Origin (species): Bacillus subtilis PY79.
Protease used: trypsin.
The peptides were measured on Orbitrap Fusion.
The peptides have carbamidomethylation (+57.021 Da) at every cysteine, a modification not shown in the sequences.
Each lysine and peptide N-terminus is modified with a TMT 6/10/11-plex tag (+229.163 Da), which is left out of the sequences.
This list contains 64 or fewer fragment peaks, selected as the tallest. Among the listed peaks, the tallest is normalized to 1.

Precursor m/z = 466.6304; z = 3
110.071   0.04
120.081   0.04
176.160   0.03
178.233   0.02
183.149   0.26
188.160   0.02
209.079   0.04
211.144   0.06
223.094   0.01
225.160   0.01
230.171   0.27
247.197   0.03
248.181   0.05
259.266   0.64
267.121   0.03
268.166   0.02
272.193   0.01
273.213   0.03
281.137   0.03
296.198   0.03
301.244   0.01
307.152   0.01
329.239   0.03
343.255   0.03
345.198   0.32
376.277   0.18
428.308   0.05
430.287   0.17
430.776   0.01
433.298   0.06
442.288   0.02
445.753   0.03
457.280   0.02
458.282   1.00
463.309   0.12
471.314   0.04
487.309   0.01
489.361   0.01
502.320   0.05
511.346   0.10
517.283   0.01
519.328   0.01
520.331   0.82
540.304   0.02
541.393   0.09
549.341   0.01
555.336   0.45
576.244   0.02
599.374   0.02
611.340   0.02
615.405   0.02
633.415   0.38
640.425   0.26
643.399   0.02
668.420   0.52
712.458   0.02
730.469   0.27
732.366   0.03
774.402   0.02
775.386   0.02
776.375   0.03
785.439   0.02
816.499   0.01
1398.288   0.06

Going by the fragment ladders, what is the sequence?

The precursor at m/z 466.6304, charge 3+, has a neutral mass of 1396.869 Da.

y series, read from the C-terminus, starting from water plus a proton (19.018):
y1 376.277: +357.259 = K(+229.16)
y2 463.309: +87.032 = S
y3 520.331: +57.022 = G
y4 633.415: +113.084 = L/I
y5 730.469: +97.054 = P
Taking the last y ion from MH+ leaves 667.41 = a gap (residues unknown)

b series read N-terminus first; origin at a proton (1.007):
b1 345.198: +344.191 = D with the terminal +229.16
b2 458.282: +113.084 = L/I
b3 555.336: +97.054 = P
b4 668.420: +113.084 = L/I

With a calculated mass of 1396.870 Da, DLPIPLGSK is the matched peptide. The steps do not tell L from I, so the letters chosen there are not shown by the ladders.

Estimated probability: 99%
Fragment annotation: 376.277 [y1], 463.309 [y2], 520.331 [y3], 633.415 [y4], 730.469 [y5], 345.198 [b1], 458.282 [b2], 555.336 [b3], 668.420 [b4], 502.320 [y3-H2O], 615.405 [y4-H2O], 712.458 [y5-H2O], 430.287 [a2], 640.425 [a4], 183.149 [internal LP-CO], 211.144 [internal LP], 268.166 [internal PLG], 230.171 [cleaved tag]